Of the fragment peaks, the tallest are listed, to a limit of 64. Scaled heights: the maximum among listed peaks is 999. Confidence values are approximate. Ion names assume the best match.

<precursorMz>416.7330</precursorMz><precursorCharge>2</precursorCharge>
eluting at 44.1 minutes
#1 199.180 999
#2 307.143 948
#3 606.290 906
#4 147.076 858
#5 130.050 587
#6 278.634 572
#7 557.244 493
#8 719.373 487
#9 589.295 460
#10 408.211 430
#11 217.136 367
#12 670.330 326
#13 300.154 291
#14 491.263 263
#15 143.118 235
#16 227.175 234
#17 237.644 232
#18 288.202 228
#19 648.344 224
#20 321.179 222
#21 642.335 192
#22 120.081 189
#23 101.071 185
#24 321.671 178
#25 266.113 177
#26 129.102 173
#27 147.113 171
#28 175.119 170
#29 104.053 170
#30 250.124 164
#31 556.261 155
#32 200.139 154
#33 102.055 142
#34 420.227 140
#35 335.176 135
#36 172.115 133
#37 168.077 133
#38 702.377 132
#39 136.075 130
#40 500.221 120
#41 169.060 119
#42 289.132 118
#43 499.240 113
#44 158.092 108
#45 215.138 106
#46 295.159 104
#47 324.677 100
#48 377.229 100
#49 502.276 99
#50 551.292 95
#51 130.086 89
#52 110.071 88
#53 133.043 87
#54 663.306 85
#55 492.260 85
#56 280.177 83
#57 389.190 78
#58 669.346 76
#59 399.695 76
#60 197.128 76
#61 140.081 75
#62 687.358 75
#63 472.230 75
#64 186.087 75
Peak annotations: 147.11 y1 +K, 307.14 y2 +C[Carbamidomethyl], 420.23 y3 +I, 491.26 y4 +A, 606.29 y5 +D, 719.37 y6 +L, 227.18 b2 +IL, 129.10 y1-H2O, 130.09 y1-NH3, 289.13 y2-H2O, 199.18 a2, 300.15 int(LDA), 133.04 imm(C(cam))
Proposed peptide: ILDAIC[Carbamidomethyl]K (prob. 0.80) or LLDALC[Carbamidomethyl]K (prob. 0.15)

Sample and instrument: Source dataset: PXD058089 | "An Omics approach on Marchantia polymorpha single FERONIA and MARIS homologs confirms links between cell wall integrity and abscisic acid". This sample is of Marchantia polymorpha origin. Experimental condition: run type: fraction series; material: thallus with rhizoids; pooled conditions: Tak-1, Tak-2, Mpfer-1, Mpmri-1; extract: strong cation exchange fractionation; fraction: SCX fraction 6. Proteolysis was carried out with trypsin. These are HCD spectra acquired on Q Exactive Plus.